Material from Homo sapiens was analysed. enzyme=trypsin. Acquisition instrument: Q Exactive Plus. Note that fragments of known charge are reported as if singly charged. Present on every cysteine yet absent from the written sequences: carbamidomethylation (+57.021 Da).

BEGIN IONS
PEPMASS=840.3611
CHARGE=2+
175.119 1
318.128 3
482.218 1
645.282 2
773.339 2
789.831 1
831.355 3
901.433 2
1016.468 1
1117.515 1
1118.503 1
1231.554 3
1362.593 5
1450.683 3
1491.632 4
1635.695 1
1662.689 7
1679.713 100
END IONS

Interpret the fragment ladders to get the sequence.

With m/z 840.3611 and charge 2+, the precursor has a neutral mass of 1678.708 Da.

y ions read from the C-terminal end; the starting point is water plus a proton (19.018):
y1 175.119: +156.101 = R
y3 482.218: +307.099 = possibly C(+57.02) + F
y4 645.282: +163.064 = Y
y5 773.339: +128.057 = Q
y6 901.433: +128.094 = K
y7 1016.468: +115.035 = D
y8 1117.515: +101.047 = T
y9 1231.554: +114.039 = N
y10 1362.593: +131.039 = M
y11 1491.632: +129.039 = E
Delta mass, final y ion to intact peptide (MH+): 188.08 = possibly S + T

Together the steps give <188.08>EMNTDKQY<307.099>R, with each open stretch written as its mass.

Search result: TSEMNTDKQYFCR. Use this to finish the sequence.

188.08 Da is TS, whose residues add up to 188.080.
307.099 Da is FC(+57.02), whose residues add up to 307.099.
Total: 1678.708 Da calculated, 1678.708 Da from the precursor.

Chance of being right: 0.99
Peaks accounted for: 1679.71 -> precursor | 1362.59 -> y10 | 1491.63 -> y11 | 1231.55 -> y9 | 831.36 -> precursor-H2O++ | 318.13 -> b3 | 773.34 -> y5 | 901.43 -> y6 | 645.28 -> y4 | 789.83 -> y12++ | 1016.47 -> y7 | 175.12 -> y1 | 1117.52 -> y8 | 482.22 -> y3